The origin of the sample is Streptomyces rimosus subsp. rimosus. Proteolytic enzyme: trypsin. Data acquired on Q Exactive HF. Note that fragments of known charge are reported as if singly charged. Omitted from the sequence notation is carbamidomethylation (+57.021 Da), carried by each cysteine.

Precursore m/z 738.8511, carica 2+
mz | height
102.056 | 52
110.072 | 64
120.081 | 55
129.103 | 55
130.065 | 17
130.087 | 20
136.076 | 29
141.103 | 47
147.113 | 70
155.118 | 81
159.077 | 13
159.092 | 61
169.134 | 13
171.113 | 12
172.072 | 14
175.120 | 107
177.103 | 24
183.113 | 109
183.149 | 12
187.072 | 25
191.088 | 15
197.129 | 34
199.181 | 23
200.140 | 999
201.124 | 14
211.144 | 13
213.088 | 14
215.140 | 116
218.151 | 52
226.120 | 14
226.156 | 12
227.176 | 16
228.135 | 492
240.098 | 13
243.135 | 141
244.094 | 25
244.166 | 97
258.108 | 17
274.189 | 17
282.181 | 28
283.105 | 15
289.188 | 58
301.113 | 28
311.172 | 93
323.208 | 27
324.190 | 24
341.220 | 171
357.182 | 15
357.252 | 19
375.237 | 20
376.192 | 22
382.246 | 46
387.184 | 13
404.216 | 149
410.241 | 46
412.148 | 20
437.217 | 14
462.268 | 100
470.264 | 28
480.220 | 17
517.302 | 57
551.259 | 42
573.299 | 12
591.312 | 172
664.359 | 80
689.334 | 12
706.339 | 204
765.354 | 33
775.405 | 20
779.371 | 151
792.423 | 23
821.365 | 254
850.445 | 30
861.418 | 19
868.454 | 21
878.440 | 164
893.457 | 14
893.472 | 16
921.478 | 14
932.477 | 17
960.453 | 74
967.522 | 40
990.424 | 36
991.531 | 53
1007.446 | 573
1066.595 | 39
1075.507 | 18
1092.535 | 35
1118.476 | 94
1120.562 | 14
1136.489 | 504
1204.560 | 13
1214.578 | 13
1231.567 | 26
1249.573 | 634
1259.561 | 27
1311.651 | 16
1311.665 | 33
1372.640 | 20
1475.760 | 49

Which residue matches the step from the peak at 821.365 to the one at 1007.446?
Gap of 186.081 observed, consistent with residue mass 186.079 for tryptophan (W).

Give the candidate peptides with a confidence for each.
NILEWDDESTVR (99%)

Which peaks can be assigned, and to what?
imm(E) 102.056; imm(W) 159.092; y1 175.120; int(TV-H2O) 183.113; int(IL-CO) 199.181; a2 200.140; int(TV) 201.124; int(LE-CO) 215.140; int(IL) 227.176; b2 228.135; int(LE) 243.135; y2 274.189; b3-H2O 323.208; b3-NH3 324.190; b3 341.220; y3 375.237; y4 462.268; b4 470.264; y5-H2O 573.299; y5 591.312; y6 706.339; y7 821.365; y8-NH3 990.424; y8 1007.446; y9-H2O 1118.476; y9 1136.489; y10-H2O 1231.567; y10 1249.573

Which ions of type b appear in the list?
b2, b3 and b4.

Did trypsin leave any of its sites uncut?
No, none.